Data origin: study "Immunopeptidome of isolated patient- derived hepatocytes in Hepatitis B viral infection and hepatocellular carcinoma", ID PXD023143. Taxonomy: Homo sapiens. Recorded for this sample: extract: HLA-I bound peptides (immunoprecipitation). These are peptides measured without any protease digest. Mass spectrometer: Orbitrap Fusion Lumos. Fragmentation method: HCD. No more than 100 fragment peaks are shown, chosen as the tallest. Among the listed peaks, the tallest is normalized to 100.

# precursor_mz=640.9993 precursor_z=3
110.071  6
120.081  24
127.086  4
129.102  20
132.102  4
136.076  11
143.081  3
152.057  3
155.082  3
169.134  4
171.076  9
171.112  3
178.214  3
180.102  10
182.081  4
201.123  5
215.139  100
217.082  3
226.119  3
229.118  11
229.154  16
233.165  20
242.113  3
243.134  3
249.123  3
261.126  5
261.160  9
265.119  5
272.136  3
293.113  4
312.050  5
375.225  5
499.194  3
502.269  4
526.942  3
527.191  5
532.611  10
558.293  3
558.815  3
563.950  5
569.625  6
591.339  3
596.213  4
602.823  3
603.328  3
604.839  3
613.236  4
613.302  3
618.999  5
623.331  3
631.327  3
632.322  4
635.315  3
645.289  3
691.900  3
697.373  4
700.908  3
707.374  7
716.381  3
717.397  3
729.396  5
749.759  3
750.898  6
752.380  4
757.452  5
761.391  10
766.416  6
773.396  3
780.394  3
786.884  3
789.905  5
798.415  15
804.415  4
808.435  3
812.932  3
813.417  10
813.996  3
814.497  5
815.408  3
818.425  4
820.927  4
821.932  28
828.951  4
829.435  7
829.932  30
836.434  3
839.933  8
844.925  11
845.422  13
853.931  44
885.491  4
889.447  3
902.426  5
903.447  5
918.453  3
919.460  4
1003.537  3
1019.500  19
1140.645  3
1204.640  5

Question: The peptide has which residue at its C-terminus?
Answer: It is valine (V).

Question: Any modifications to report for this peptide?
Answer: Yes. Present: oxidation on M6.

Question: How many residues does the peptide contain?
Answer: It has 17 residues.

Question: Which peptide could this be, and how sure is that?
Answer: RDKGTM[+15.9949]LGKIEFEGQPV (prob. 99%)

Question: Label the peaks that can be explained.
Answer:
  120.081 imm(F)
  215.139 y(2)
  272.136 b(2)
  502.269 b(9)(2+)
  558.293 b(5)
  558.815 b(10)(2+)
  623.331 b(11)(2+)
  635.315 precursor-NH3(3+)
  752.380 b(13)-H2O(2+)
  761.391 b(13)(2+)
  789.905 b(14)(2+)
  818.425 b(7)
  844.925 b(15)-H2O(2+)
  845.422 b(15)-NH3(2+)
  853.931 b(15)(2+)
  918.453 y(8)
  1003.537 b(9)

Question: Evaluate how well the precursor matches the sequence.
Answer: The error is -0.7 ppm, given a calculated m/z of 640.9998.

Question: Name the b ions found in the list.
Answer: b2, b5, b7, b9, b10, b11, b13, b14 and b15.

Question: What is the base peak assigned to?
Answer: m/z 215.139 is due to y(2), that is, the last 2 residues (PV), charge 1+.

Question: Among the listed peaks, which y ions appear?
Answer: y2 and y8.